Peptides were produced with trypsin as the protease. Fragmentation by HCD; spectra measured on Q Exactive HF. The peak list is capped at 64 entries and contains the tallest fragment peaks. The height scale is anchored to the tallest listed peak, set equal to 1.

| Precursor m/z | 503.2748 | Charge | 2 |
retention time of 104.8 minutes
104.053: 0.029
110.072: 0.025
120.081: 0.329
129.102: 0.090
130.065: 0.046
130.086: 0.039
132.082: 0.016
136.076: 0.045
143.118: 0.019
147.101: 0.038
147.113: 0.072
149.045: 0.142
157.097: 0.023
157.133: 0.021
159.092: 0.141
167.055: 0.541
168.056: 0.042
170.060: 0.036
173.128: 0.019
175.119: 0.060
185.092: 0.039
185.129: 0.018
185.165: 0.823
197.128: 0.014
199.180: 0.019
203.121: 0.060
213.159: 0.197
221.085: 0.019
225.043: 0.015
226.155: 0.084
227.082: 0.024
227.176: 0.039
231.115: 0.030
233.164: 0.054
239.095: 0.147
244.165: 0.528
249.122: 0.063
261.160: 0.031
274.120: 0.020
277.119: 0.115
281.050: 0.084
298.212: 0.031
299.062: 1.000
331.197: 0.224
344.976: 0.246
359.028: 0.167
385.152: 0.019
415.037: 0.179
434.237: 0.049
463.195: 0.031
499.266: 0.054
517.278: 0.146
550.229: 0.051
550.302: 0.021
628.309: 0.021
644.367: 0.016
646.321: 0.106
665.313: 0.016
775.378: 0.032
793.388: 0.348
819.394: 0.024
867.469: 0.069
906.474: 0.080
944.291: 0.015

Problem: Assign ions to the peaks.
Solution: 147.113: y1, 244.165: y2, 331.197: y3, 517.278: y4, 646.321: y5, 793.388: y6, 906.474: y7, 213.159: b2, 129.102: y1-H2O, 130.086: y1-NH3, 226.155: y2-H2O, 499.266: y4-H2O, 628.309: y5-H2O, 775.378: y6-H2O, 185.165: a2, 157.097: internal SP-CO, 185.092: internal SP, 233.164: internal LF-CO, 249.122: internal FE-CO, 261.160: internal LF, 274.120: internal WS, 277.119: internal FE, 463.195: internal FEW, 550.229: internal FEWS, 120.081: immonium F, 159.092: immonium W

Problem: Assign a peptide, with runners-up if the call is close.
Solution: VLFEWSPK
Certainty: 99%
Competing matches: nothing close

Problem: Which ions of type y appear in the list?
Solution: y1, y2, y3, y4, y5, y6 and y7.

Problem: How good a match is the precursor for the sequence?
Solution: Expected m/z 503.2738; deviation +1.9 ppm.

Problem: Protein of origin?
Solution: Intraflagellar transport protein 144 (IFT144, A9XPA7), residues 17 to 24.